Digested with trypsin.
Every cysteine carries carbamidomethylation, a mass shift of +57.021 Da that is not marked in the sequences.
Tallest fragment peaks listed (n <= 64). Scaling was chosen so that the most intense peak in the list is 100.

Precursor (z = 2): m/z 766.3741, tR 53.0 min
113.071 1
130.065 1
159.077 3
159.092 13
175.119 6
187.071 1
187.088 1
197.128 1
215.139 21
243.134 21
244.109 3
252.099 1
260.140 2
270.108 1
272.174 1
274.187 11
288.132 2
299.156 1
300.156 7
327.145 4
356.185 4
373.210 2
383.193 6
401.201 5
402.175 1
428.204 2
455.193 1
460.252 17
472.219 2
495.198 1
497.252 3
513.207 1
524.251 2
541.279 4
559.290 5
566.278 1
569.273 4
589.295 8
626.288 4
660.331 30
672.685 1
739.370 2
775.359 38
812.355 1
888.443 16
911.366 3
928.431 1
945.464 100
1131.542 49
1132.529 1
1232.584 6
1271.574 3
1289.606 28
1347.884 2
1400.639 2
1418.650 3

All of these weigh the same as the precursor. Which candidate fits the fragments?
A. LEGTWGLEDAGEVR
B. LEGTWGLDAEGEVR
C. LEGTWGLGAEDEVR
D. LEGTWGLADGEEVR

B. Matching the b and y ions to the spectrum gives 14 for A, 16 for B, 13 for C and 14 for D.

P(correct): 99%
Peak annotations: 175.119: y1+; 274.187: y2+; 460.252: y4+; 589.295: y5+; 660.331: y6+; 775.359: y7+; 888.443: y8+; 945.464: y9+; 1131.542: y10+; 566.278: y10++; 1232.584: y11+; 1289.606: y12+; 1418.650: y13+; 243.134: b2+; 300.156: b3+; 401.201: b4+; 928.431: y9-NH3+; 1400.639: y13-H2O+; 383.193: b4-H2O+; 569.273: b5-H2O+; 626.288: b6-H2O+; 739.370: b7-H2O+; 215.139: a2+; 373.210: a4+; 159.077: int(GT); 187.071: int(EG); 244.109: int(WG); 260.140: int(TW-CO); 288.132: int(TW); 402.175: int(GTWG); 472.219: int(WGLD); 159.092: imm(W)